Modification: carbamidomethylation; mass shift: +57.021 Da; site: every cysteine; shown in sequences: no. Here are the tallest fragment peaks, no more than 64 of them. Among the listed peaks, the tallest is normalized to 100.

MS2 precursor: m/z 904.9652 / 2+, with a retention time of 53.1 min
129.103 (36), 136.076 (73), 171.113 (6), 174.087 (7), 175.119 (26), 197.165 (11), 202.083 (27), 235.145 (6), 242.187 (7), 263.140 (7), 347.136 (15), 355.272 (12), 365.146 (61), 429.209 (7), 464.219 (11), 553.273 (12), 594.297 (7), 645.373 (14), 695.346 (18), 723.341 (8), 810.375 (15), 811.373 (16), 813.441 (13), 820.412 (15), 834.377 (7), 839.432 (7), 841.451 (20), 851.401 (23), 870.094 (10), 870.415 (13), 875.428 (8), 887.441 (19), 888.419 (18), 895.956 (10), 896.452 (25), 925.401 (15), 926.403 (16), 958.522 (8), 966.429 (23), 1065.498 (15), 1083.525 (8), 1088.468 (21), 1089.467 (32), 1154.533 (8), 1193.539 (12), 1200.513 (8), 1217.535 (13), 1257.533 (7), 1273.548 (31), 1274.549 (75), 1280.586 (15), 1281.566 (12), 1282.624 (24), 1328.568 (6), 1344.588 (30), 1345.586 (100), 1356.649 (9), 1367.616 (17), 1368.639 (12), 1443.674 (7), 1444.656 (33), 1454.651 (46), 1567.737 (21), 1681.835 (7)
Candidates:
1. KLISSSQVDQETGFNR (secure)
Mass error: +5.2 ppm
Matched intensity: 22%
Bonds covered: 10 of 15
Protein: E3 ubiquitin-protein ligase Praja-2 (PJA2, O43164)
Location: 320-335
Precursor neutral mass: 1807.916 Da
Order taken from the database: K1-L2, S6-Q7, T12-N15
Labelled peaks: 1454.651 = y13, 175.119 = y1, 896.452 = precursor-NH3++, 966.429 = y8, 851.401 = y7, 1567.737 = y14, 1367.616 = y12, 1280.586 = y11, 1065.498 = y9, 355.272 = b3, 895.956 = precursor-H2O++, 958.522 = b9, 723.341 = y6, 594.297 = y5, 834.377 = y7-NH3, 242.187 = b2

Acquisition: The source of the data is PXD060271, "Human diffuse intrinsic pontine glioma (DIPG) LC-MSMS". Taxonomy: Homo sapiens. Recorded for this sample: material: cells; extract: anti-Flag immunoprecipitation. The proteins were cleaved with trypsin. Run on Q Exactive HF, fragmented with HCD.